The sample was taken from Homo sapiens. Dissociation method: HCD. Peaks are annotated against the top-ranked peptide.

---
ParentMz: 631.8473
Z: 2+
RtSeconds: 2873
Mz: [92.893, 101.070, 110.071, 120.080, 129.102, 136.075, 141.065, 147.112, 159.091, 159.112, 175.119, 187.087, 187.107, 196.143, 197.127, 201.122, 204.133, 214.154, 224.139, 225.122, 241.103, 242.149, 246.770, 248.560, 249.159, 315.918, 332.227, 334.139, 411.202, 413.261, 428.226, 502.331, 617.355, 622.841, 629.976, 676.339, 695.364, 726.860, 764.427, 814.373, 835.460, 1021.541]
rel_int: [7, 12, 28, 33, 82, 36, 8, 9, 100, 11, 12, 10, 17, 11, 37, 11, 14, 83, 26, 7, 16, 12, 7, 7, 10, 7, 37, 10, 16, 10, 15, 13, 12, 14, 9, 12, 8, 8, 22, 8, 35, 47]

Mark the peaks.
  101.070 a1+
  120.080 imm. F
  129.102 y1-H2O+
  147.112 y1+
  159.091 imm. W
  187.107 y2-NH3+
  204.133 y2+
  214.154 a2+
  224.139 b2-H2O+
  225.122 b2-NH3+
  242.149 b2+
  332.227 y3+
  334.139 internal-AFD
  411.202 b3-NH3+
  428.226 b3+
  502.331 y5+
  617.355 y6+
  622.841 precursor-H2O++
  764.427 y7+
  835.460 y8+
  1021.541 y9+

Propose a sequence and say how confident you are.
QLWAFDAVKGK
Estimated probability: 99%